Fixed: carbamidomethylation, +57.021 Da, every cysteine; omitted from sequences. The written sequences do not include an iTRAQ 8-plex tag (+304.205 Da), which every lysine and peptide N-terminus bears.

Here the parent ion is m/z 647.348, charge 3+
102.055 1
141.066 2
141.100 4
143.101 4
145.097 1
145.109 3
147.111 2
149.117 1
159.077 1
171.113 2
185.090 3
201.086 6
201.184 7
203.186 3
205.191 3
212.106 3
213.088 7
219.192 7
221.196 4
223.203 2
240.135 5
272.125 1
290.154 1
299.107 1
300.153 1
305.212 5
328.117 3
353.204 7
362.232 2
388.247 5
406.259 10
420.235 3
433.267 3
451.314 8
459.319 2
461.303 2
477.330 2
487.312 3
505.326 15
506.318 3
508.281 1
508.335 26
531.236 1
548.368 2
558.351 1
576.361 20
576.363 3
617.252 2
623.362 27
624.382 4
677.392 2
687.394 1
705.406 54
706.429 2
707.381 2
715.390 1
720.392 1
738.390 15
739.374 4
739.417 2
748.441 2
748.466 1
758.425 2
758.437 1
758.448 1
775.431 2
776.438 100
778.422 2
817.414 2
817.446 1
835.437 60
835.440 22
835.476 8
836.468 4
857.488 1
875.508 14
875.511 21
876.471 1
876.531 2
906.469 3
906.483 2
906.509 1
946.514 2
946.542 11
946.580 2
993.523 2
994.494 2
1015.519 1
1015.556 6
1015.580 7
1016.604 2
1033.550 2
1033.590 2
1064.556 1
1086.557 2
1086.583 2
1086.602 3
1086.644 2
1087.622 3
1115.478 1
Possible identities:
1. DVVSNSSGHEHRRR (probable)
Mods: only the fixed ones; Elemental formula: C71[13C]7H130N31[15N]O26; Calculated monoisotopic mass: 1939.0039 Da; Cleavages seen: 6 of 13; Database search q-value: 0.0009; Source protein: ubiquitinyl hydrolase 1 (Ahy_Scaffold1g107510, A0A444WVZ8); Position in protein: 291-304; Protein's organism: Arachis hypogaea; Observed mass: 1939.022 Da
Fragment ions:
102.06: immonium E
305.21: intact tag
420.24: b1
487.31: y3
624.38: y4
687.39: b4-H2O
705.41: b4
906.48: b6
993.52: b7

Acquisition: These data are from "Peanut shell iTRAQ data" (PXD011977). The sample derives from Arachis hypogaea. Experimental condition: run type: fraction series; material: shell; extract: high-pH reversed-phase peptide fraction; itraq channels: mixed treatment conditions. Protease for the digest: trypsin. Instrument for these spectra: TripleTOF 5600.